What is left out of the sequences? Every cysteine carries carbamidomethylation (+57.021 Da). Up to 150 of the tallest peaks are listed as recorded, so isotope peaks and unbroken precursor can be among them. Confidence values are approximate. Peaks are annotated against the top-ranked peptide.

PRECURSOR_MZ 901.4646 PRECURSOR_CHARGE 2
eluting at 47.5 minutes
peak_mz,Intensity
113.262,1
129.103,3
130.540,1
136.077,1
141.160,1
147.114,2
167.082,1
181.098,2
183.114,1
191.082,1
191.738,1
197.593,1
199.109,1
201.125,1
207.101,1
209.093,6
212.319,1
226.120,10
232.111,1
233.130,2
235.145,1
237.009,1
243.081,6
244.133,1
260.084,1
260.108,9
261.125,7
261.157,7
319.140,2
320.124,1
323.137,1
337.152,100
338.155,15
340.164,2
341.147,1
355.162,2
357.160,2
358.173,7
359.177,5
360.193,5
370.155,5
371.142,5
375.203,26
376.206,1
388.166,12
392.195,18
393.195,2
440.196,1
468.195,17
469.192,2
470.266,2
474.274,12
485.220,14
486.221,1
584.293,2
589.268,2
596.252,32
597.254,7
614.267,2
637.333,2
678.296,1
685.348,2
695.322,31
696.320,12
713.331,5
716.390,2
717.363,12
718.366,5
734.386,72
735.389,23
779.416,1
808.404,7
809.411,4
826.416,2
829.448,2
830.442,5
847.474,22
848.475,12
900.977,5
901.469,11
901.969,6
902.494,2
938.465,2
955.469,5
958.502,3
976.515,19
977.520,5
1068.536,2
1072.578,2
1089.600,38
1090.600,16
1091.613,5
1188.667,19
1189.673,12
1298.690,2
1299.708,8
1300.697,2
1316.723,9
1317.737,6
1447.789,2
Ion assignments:
| m/z | ion |
|---|---|
| 147.114 | y(1) |
| 261.157 | y(2) |
| 375.203 | y(3) |
| 474.274 | y(4) |
| 637.333 | y(5) |
| 734.386 | y(6) |
| 847.474 | y(7) |
| 976.515 | y(8) |
| 1089.600 | y(9) |
| 1188.667 | y(10) |
| 1316.723 | y(11) |
| 1447.789 | y(12) |
| 355.162 | b(3) |
| 614.267 | b(5) |
| 713.331 | b(6) |
| 826.416 | b(7) |
| 955.469 | b(8) |
| 1068.536 | b(9) |
| 129.103 | y(1)-18 |
| 244.133 | y(2)-17 |
| 358.173 | y(3)-17 |
| 717.363 | y(6)-17 |
| 830.442 | y(7)-17 |
| 958.502 | y(8)-18 |
| 1072.578 | y(9)-17 |
| 1299.708 | y(11)-17 |
| 779.416 | y(13)-18^2 |
| 209.093 | b(2)-18 |
| 337.152 | b(3)-18 |
| 468.195 | b(4)-18 |
| 596.252 | b(5)-18 |
| 695.322 | b(6)-18 |
| 808.404 | b(7)-18 |
| 199.109 | a(2) |
| 901.469 | precursor^2 |
| 226.120 | int(PQ) |
| 232.111 | int(QM-28) |
| 233.130 | int(PY-28) |
| 260.108 | int(QM) |
| 261.125 | int(PY) |
| 357.160 | int(PQM) |
| 359.177 | int(MQV) |
| 360.193 | int(PYV) |
| 388.166 | int(QMQ) |
| 470.266 | int(QVLE) |
| 485.220 | int(PQMQ) |
| 584.293 | int(PQMQV) |
| 136.077 | imm. Y |
| 338.155 | b(3)-18 M+1 |
| 376.206 | y(3) M+1 |
| 486.221 | int(PQMQ) M+1 |
| 597.254 | b(5)-18 M+1 |
| 696.320 | b(6)-18 M+1 |
| 718.366 | y(6)-17 M+1 |
| 735.389 | y(6) M+1 |
| 809.411 | b(7)-18 M+1 |
| 848.475 | y(7) M+1 |
| 901.969 | precursor^2 M+1 |
| 977.520 | y(8) M+1 |
| 1090.600 | y(9) M+1 |
| 1091.613 | y(9) M+2 |
| 1189.673 | y(10) M+1 |
| 1317.737 | y(11) M+1 |
Peptide matches:
* EPQMQVLELPYVNNK (confidence 0.99)
Modified residues: none; Elemental formula: C80H128N20O25S; Calculated mass: 1800.9080 Da; Mass error: +3.7 ppm; Cleavages seen: 12 of 14; Neutral mass: 1800.915 Da

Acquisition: In terms of species, the sample is from Homo sapiens. Digest: trypsin. Ion dissociation was performed by HCD.